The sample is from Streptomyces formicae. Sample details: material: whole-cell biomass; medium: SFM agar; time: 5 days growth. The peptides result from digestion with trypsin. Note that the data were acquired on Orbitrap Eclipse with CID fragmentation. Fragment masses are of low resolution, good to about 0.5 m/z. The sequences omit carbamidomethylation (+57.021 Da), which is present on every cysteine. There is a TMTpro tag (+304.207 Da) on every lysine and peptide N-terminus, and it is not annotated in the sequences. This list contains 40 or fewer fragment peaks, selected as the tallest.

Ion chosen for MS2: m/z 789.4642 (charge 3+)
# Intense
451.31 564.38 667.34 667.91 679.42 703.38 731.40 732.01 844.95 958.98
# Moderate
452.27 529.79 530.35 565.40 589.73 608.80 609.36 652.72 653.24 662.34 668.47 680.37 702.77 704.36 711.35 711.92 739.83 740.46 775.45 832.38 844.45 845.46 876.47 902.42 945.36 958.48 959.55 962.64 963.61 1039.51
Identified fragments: {"y(1)": 451.31, "y(3)": 679.42, "b(16)^2+": 844.95, "b(18)^2+": 958.98, "b(13)^2+": 703.38, "b(12)^2+": 667.34, "y(2)": 564.38, "b(14)^2+": 731.40, "y(6)": 962.64, "b(8)-H2O": 959.55, "b(11)-H2O^2+": 608.80, "y(3) iso1": 680.37, "y(6) iso1": 963.61, "y(1) iso1": 452.27, "y(4)-NH3": 775.45, "y(3)-NH3": 662.34, "b(17)^2+": 902.42, "b(9)-H2O^2+": 529.79, "b(7)": 876.47, "y(2) iso1": 565.40, "b(10)^2+": 589.73}
Best match: ADGSVAATVTGVAGLLDLK
How sure: 0.90
Calculated mass: 2365.3714 Da
Mass error: -0.3 ppm
Bond coverage: 8 of 18
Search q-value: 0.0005
Observed mass: 2365.371 Da
Order taken from the database: A1-A7, T8-T10, G11-V12